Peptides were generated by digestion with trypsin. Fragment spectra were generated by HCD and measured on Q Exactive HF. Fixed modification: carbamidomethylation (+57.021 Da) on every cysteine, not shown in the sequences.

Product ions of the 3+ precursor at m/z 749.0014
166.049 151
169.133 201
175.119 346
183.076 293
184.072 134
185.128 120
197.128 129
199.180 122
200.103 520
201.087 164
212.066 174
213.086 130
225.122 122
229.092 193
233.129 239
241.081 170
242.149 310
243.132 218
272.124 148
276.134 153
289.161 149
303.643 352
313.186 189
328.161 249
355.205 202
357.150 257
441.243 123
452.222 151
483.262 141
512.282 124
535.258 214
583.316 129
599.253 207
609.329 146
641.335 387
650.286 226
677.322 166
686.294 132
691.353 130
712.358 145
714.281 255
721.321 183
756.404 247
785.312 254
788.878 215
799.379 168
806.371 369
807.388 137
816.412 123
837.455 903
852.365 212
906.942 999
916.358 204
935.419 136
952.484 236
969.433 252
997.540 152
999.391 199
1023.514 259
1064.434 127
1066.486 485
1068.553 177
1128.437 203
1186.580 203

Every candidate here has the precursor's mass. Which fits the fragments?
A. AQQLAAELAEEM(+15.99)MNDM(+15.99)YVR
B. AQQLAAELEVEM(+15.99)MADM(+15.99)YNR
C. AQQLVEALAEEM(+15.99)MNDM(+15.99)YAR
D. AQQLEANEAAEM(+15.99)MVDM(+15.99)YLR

Answer: B
Matched fragment ions of the b and y series: 7 for A, 13 for B, 6 for C and 5 for D.

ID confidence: high
Ion assignments: 200.103: b2, 175.119: y1, 183.076: b2-NH3, 714.281: y5, 785.312: y6, 328.161: b3, 650.286: y5-CH4SO, 535.258: y4-CH4SO, 852.365: y7-CH4SO, 599.253: y4, 916.358: y7, 1128.437: y9-CH4SO, 999.391: y8-CH4SO, 313.186: int(QLA), 721.321: y6-CH4SO, 452.222: y3, 289.161: y2, 272.124: int(AAE), 712.358: b7, 583.316: b6, 512.282: b5, 441.243: b4